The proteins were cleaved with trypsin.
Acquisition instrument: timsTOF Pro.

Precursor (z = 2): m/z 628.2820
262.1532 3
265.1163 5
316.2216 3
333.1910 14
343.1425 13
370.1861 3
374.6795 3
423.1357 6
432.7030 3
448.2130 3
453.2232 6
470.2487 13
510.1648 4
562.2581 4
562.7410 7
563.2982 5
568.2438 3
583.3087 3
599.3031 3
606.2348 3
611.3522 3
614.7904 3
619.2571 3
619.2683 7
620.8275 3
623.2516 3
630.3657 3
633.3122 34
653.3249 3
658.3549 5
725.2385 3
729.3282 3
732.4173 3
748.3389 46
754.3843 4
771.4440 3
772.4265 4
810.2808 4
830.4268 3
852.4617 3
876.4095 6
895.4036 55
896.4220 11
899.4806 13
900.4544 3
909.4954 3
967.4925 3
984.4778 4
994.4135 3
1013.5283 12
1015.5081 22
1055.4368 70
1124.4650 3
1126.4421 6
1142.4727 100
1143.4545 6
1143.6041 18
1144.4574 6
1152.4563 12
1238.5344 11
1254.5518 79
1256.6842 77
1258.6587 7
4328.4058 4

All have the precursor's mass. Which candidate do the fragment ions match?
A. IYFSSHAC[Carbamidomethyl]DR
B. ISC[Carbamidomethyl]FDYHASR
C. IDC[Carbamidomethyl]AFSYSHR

The answer is ISC[Carbamidomethyl]FDYHASR, option B.

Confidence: 0.99
Explained peaks:
* 262.1532 = y_2
* 333.1910 = y_3
* 343.1425 = b_3-H2O
* 374.6795 = y_6++
* 423.1357 = int C[Carbamidomethyl]FD
* 448.2130 = y_7++
* 453.2232 = y_4-NH3
* 470.2487 = y_4
* 510.1648 = int SC[Carbamidomethyl]FD
* 562.7410 = y_9-H2O++
* 619.2683 = prec-H2O++
* 623.2516 = b_5
* 633.3122 = y_5
* 748.3389 = y_6
* 895.4036 = y_7
* 994.4135 = b_8
* 1055.4368 = y_8
* 1124.4650 = y_9-H2O
* 1142.4727 = y_9